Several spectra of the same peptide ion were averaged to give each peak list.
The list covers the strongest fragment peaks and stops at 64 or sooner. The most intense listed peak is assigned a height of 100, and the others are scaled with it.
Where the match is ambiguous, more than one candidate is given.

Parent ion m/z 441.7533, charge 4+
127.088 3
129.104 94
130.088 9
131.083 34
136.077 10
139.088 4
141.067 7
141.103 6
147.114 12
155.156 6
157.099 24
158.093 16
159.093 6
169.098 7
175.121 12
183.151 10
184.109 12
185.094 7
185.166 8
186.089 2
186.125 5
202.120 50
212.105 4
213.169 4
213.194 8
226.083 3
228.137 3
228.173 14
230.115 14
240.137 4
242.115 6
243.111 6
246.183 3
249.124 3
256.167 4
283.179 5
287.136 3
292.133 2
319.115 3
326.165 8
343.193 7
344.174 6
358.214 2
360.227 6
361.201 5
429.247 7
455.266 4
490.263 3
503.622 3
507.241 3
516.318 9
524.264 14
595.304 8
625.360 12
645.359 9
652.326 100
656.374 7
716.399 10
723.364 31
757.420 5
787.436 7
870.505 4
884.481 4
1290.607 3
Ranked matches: {"(cam)-VVWRPGKPAAEGVNVK": "99%"}
PTMs: carbamidomethylation on the N-terminus
Formula: C80H130N24O21
Calculated monoisotopic mass: 1762.9842 Da
Backbone bonds with an ion: 9 of 15
Species: Escherichia coli
Identified fragments:
147.114,y(1)
246.183,y(2)
360.227,y(3)
516.318,y(5)
645.359,y(6)
716.399,y(7)
787.436,y(8)
503.622,y(14)+++
157.099,b(1)
256.167,b(2)
130.088,y(1)-NH3
129.104,a(1)
228.173,a(2)
240.137,internal PAA
283.179,internal PGK
159.093,imm W

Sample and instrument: This one is from Escherichia coli. The technique used to fragment the peptides was HCD.